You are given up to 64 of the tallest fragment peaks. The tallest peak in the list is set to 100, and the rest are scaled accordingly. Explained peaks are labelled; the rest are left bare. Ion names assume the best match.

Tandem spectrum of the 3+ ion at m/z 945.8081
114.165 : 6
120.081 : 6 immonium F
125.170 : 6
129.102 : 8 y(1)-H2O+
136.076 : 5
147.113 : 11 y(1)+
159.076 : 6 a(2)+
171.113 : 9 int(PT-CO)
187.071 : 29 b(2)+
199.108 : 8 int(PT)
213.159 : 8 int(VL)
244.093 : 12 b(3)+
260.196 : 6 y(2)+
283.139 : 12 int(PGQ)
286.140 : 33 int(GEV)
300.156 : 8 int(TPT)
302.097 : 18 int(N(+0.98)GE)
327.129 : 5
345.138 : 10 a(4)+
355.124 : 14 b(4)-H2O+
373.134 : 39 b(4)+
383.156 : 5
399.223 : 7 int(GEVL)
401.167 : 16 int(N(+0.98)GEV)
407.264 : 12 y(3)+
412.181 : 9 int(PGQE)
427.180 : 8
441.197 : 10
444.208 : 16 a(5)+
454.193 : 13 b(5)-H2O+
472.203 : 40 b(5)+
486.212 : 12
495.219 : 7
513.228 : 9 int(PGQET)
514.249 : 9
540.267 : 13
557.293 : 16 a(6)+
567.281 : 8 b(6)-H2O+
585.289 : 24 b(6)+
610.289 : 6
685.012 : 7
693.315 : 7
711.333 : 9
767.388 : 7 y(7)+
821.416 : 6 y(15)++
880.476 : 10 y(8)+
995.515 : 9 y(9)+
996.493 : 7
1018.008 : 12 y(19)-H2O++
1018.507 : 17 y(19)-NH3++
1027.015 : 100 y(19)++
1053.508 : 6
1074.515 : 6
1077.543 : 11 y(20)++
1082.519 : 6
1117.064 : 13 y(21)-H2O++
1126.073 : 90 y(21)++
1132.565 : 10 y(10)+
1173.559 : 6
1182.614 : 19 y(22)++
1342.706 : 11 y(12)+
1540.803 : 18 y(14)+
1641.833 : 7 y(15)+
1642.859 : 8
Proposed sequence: AN(+0.98)GEVLPTPGQETPTPIHDLSASDFLK
Match confidence: fairly high, 95%
Modifications: deamidation on N2; Calculated mass: 2834.3974 Da; Share of listed intensity explained: 83%; Bond coverage: 17 of 26; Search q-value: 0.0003; Protein's organism: Homo sapiens; Precursor neutral mass: 2834.402 Da

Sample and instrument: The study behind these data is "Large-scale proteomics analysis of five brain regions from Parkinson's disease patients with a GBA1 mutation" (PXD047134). Source species: Homo sapiens. The sample: material: brain tissue; clinical group: idiopathic Parkinson's disease. The digesting enzyme was trypsin. Instrument: Q Exactive HF; fragmentation: HCD.